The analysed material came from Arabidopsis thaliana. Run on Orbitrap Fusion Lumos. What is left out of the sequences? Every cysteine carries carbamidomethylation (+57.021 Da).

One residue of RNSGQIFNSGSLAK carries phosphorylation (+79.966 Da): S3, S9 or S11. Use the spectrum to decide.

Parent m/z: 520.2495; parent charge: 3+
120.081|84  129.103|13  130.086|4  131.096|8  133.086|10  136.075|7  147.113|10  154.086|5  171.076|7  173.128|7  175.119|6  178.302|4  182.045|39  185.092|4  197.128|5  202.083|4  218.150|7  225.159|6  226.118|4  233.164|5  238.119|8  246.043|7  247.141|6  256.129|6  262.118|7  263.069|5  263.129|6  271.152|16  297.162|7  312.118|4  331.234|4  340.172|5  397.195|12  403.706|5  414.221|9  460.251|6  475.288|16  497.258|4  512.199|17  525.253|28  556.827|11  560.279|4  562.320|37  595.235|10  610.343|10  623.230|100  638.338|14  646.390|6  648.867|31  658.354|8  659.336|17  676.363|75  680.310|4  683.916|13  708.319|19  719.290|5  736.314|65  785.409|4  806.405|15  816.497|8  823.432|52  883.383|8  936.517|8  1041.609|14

The site is S3: RNS[Phospho]GQIFNSGSLAK. The ion evidence from b5 at 623.230, y7 at 676.363 and b6 at 736.314 matches a modified S3 and not a modification on S9. Fits S3, not S11: b5 at 623.230, y7 at 676.363 and b6 at 736.314.

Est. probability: 0.99
Fragment assignments: 120.081 -> immonium F, 129.103 -> y1-H2O, 130.086 -> y1-NH3, 147.113 -> y1, 202.083 -> internal NS, 218.150 -> y2, 262.118 -> internal FN, 263.129 -> b5-H3PO4++, 271.152 -> b2, 312.118 -> b5++, 331.234 -> y3, 340.172 -> b3-H3PO4, 397.195 -> b4-H3PO4, 403.706 -> y8-NH3++, 460.251 -> y9-NH3++, 475.288 -> y5, 525.253 -> b5-H3PO4, 562.320 -> y6, 595.235 -> a5, 623.230 -> b5, 638.338 -> b6-H3PO4, 658.354 -> y7-H2O, 659.336 -> y7-NH3, 676.363 -> y7, 708.319 -> a6, 719.290 -> b6-NH3, 736.314 -> b6, 785.409 -> b7-H3PO4, 806.405 -> y8-NH3, 823.432 -> y8, 883.383 -> b7, 936.517 -> y9